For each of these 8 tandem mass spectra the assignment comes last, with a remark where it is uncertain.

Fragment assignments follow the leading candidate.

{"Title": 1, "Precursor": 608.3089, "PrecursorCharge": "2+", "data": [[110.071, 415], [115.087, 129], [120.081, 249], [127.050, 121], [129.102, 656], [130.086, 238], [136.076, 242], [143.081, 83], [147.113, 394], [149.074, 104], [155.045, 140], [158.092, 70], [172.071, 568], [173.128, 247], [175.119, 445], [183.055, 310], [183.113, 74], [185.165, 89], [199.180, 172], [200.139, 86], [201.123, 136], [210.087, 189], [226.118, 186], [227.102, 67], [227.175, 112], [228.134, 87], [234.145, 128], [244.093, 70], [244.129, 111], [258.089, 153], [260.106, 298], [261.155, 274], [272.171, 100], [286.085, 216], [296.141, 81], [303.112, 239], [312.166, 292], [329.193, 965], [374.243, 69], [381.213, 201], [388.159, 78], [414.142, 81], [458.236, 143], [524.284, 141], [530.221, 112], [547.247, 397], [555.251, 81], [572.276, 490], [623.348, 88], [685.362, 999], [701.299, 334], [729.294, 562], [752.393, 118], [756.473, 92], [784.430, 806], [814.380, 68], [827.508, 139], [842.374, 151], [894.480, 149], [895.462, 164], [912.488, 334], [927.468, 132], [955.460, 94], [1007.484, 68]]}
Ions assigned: 175.119 is y1; 329.193 is y3; 458.236 is y4; 572.276 is y5; 685.362 is y6; 784.430 is y7; 912.488 is y8; 172.071 is b2; 303.112 is b3; 158.092 is y1-NH3; 312.166 is y3-NH3; 555.251 is y5-NH3; 894.480 is y8-H2O; 895.462 is y8-NH3; 155.045 is b2-NH3; 286.085 is b3-NH3; 414.142 is b4-NH3; 200.139 is int(QV-CO); 227.102 is int(EP); 228.134 is int(QV); 244.093 is int(NE); 260.106 is int(MQ)
Sequences that fit:
1. GNMQVLNEPGR as its M+1 isotope: 90%
Protein match: CCR4-NOT transcription complex subunit 1 (LOC118264049, A0A9R0EGU2)
Neutral mass: 1214.603 Da (M+1 peak)
Order not shown by the fragments: G1-N2, P9-G10

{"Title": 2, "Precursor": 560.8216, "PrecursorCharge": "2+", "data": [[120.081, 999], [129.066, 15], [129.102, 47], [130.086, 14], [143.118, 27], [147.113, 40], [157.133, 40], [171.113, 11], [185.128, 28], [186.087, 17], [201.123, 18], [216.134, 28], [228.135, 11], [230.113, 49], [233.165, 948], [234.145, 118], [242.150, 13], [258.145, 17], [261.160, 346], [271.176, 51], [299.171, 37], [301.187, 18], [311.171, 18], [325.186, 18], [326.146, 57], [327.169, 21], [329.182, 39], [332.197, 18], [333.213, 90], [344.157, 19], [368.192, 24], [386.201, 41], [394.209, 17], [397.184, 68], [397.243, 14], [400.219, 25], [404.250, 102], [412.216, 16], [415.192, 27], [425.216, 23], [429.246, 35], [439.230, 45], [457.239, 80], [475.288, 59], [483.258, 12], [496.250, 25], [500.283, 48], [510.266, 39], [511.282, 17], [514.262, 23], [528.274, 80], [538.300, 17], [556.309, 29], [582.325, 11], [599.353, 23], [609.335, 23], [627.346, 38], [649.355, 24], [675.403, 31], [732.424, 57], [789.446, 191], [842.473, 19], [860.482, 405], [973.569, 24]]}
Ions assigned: 147.113 is y1; 234.145 is y2; 333.213 is y3; 404.250 is y4; 475.288 is y5; 675.403 is y7; 732.424 is y8; 789.446 is y9; 860.482 is y10; 973.569 is y11; 261.160 is b2; 332.197 is b3; 129.102 is y1-H2O; 130.086 is y1-NH3; 216.134 is y2-H2O; 842.473 is y10-H2O; 233.165 is a2; 129.066 is int(AG); 143.118 is int(GI-CO); 157.133 is int(LA-CO); 171.113 is int(GI); 185.128 is int(LA); 186.087 is int(AGG); 201.123 is int(IS); 228.135 is int(GGI); 230.113 is int(SAA); 242.150 is int(LAG); 258.145 is int(GIS); 299.171 is int(LAGG); 329.182 is int(GISA); 120.081 is imm. F
Sequences that fit:
1. FLAGGISAAVSK: 99%
Neutral mass: 1119.629 Da
Order not shown by the fragments: I6-S7

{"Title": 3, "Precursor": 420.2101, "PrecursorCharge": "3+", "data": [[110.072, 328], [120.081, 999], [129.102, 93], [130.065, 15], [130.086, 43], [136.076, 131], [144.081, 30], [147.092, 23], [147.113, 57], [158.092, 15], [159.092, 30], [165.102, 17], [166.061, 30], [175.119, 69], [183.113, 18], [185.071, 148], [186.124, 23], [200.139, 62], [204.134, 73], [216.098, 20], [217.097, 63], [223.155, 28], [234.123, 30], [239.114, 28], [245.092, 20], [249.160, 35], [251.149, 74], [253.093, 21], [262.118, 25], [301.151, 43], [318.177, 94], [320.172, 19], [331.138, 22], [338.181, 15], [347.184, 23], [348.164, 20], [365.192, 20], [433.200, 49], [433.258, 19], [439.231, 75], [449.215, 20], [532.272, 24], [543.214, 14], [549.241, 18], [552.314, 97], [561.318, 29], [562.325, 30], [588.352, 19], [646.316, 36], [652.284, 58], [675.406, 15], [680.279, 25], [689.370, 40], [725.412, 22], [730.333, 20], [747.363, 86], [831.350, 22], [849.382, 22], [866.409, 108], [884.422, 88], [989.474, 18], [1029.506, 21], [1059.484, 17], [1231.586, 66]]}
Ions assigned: 147.113 is y1; 204.134 is y2; 318.177 is y3; 433.200 is y4; 532.272 is y5; 646.316 is y6; 747.363 is y7; 884.422 is y8; 262.118 is b2; 129.102 is y1-H2O; 130.086 is y1-NH3; 186.124 is y2-H2O; 301.151 is y3-NH3; 730.333 is y7-NH3; 866.409 is y8-H2O; 245.092 is b2-NH3; 234.123 is a2; 216.098 is int(TN); 223.155 is int(LH-CO); 239.114 is int(HT); 251.149 is int(LH); 365.192 is int(NLH); 110.072 is imm. H; 120.081 is imm. F
Sequences that fit:
1. FNLHTNVDNGK: 99%
Neutral mass: 1257.608 Da
Order not shown by the fragments: F1-N2

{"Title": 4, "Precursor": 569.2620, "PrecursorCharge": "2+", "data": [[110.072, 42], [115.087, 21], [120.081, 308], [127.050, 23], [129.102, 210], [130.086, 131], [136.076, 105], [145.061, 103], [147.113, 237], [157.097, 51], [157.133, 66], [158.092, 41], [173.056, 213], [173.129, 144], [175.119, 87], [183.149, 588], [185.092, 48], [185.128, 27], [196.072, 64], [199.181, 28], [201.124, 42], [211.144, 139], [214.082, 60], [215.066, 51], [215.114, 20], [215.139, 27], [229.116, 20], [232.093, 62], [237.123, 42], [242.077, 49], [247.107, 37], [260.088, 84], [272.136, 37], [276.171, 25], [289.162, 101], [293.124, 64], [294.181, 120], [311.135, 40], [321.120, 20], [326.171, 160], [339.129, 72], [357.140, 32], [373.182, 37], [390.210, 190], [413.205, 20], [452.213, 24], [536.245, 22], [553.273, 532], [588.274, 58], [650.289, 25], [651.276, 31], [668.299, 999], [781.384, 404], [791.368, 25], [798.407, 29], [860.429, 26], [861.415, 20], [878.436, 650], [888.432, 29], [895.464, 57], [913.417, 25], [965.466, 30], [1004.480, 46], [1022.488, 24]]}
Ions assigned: 175.119 is y1; 289.162 is y3; 390.210 is y4; 553.273 is y5; 668.299 is y6; 781.384 is y7; 878.436 is y8; 965.466 is y9; 1022.488 is y10; 173.056 is b2; 260.088 is b3; 357.140 is b4; 158.092 is y1-NH3; 215.114 is y2-NH3; 272.136 is y3-NH3; 373.182 is y4-NH3; 536.245 is y5-NH3; 650.289 is y6-H2O; 651.276 is y6-NH3; 860.429 is y8-H2O; 861.415 is y8-NH3; 1004.480 is y10-H2O; 242.077 is b3-H2O; 339.129 is b4-H2O; 452.213 is b5-H2O; 145.061 is a2; 232.093 is a3; 157.097 is int(SP-CO); 183.149 is int(PI-CO); 185.092 is int(SP); 201.124 is int(ID-CO); 211.144 is int(PI); 229.116 is int(ID); 326.171 is int(PID); 413.205 is int(SPID); 136.076 is imm. Y
Sequences that fit:
1. N[+0.9840]GSPIDYTGGR: 99%
Neutral mass: 1136.509 Da
Order not shown by the fragments: none

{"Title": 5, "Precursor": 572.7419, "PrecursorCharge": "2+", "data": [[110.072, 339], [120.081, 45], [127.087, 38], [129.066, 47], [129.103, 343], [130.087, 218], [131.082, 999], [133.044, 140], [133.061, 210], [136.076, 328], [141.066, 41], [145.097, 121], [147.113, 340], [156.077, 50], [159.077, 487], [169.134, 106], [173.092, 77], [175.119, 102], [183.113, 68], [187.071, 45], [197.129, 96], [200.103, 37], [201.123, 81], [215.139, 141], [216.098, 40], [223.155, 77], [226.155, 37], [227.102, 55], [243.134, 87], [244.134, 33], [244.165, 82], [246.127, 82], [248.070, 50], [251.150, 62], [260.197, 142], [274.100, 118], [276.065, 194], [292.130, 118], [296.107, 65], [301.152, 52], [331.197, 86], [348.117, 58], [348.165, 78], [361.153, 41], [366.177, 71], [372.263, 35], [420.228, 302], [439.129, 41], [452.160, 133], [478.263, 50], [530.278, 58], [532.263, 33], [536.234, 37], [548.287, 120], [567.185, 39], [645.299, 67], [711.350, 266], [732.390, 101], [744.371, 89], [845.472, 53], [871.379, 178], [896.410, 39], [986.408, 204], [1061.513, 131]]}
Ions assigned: 147.113 is y1; 260.197 is y2; 420.228 is y3; 548.287 is y4; 711.350 is y5; 871.379 is y6; 986.408 is y7; 159.077 is b2; 274.100 is b3; 129.103 is y1-H2O; 130.087 is y1-NH3; 530.278 is y4-H2O; 141.066 is b2-H2O; 131.082 is a2; 187.071 is int(AD); 248.070 is int(DC[+57.0215]-CO); 276.065 is int(DC[+57.0215]); 292.130 is int(YQ); 439.129 is int(DC[+57.0215]Y); 452.160 is int(C[+57.0215]YQ); 567.185 is int(DC[+57.0215]YQ); 133.044 is imm. C(cam); 136.076 is imm. Y
Sequences that fit:
1. SADC[+57.0215]YQC[+57.0215]LK: 99%
Neutral mass: 1143.469 Da
Order not shown by the fragments: S1-A2

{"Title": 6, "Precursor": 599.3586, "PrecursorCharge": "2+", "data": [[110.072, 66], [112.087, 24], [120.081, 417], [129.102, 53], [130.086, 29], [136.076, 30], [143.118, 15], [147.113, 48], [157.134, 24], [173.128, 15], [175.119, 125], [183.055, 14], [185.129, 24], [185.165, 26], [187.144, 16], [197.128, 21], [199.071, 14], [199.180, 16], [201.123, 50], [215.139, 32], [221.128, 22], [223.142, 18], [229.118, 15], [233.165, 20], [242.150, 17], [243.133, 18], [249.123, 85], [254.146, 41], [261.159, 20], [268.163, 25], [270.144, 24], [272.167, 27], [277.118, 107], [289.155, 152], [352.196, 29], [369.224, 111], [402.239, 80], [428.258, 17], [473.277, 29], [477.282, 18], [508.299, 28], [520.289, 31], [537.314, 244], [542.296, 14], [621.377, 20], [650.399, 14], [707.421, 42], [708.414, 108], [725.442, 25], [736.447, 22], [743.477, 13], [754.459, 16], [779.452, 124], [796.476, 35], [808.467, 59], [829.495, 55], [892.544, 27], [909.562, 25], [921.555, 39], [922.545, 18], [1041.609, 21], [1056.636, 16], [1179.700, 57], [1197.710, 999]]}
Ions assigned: 175.119 is y1; 272.167 is y2; 369.224 is y3; 725.442 is y6; 796.476 is y7; 909.562 is y8; 1056.636 is y9; 289.155 is b2; 402.239 is b3; 473.277 is b4; 829.495 is b7; 352.196 is y3-NH3; 508.299 is y4-NH3; 621.377 is y5-NH3; 707.421 is y6-H2O; 708.414 is y6-NH3; 779.452 is y7-NH3; 892.544 is y8-NH3; 542.296 is b5-H2O; 261.159 is a2; 1197.710 is precursor; 112.087 is imm. R-NH3; 120.081 is imm. F
Sequences that fit:
1. [+27.9949]-IFLASIRPPR: 90%
Neutral mass: 1196.703 Da
Order not shown by the fragments: S5-R7

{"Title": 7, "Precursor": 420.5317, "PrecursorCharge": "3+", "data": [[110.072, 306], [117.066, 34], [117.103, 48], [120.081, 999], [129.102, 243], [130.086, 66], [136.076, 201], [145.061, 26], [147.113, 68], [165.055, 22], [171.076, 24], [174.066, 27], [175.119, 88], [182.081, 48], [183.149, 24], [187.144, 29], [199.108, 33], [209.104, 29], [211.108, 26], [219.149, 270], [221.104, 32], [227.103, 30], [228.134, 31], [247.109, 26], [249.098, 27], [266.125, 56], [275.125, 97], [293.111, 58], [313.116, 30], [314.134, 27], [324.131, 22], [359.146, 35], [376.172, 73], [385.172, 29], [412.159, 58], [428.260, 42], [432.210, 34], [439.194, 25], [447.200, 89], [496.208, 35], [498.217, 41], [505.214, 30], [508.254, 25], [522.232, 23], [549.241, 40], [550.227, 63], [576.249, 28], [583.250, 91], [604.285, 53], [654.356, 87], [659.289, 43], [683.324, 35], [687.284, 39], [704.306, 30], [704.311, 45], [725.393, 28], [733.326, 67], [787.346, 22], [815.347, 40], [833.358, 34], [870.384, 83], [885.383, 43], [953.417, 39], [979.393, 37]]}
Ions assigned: 182.081 is y1; 447.200 is y3; 683.324 is y5; 885.383 is y7; 293.111 is y2-NH3; 498.217 is y8-H2O++; 219.149 is a2; 228.134 is int(VQ); 266.125 is int(HQ); 275.125 is int(HH); 439.194 is int(SDVH); 110.072 is imm. H; 120.081 is imm. F; 136.076 is imm. Y
Sequences that fit:
1. FVQSDVHHQY: 50%
2. none of these: 50%
Neutral mass: 1258.573 Da

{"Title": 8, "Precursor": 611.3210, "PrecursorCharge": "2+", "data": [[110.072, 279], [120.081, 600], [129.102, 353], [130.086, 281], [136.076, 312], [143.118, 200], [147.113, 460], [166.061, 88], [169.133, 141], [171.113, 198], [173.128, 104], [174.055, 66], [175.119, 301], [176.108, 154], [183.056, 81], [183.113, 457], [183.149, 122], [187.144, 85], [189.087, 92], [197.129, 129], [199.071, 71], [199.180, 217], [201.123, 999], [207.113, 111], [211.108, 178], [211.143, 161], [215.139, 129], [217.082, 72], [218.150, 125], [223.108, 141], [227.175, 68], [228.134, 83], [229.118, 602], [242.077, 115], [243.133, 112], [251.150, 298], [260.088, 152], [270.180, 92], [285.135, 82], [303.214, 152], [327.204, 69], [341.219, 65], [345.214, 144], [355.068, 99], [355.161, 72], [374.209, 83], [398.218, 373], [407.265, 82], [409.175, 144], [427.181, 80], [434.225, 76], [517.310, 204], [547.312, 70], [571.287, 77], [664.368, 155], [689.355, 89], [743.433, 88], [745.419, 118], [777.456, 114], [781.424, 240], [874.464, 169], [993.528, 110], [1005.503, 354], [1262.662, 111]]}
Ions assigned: 147.113 is y1; 407.265 is y3; 664.368 is y5; 777.456 is y6; 993.528 is y8; 229.118 is b2; 129.102 is y1-H2O; 130.086 is y1-NH3; 517.310 is y4-H2O; 211.108 is b2-H2O; 427.181 is b4-H2O; 201.123 is a2; 120.081 is imm. F
Sequences that fit:
1. EVDTLEQFLK: 99%
Neutral mass: 1220.627 Da
Order not shown by the fragments: E1-V2, D3-T4, E6-Q7, F8-L9

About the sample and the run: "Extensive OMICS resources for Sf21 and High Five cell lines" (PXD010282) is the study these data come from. Species listed for the study: Spodoptera frugiperda and Trichoplusia ni. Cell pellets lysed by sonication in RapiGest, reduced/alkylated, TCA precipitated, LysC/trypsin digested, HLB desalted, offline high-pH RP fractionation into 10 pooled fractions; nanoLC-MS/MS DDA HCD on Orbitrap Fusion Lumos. The protein sample was treated with trypsin for digestion. Processing: isotope clusters collapsed and converted to charge 1; other peaks left as measured.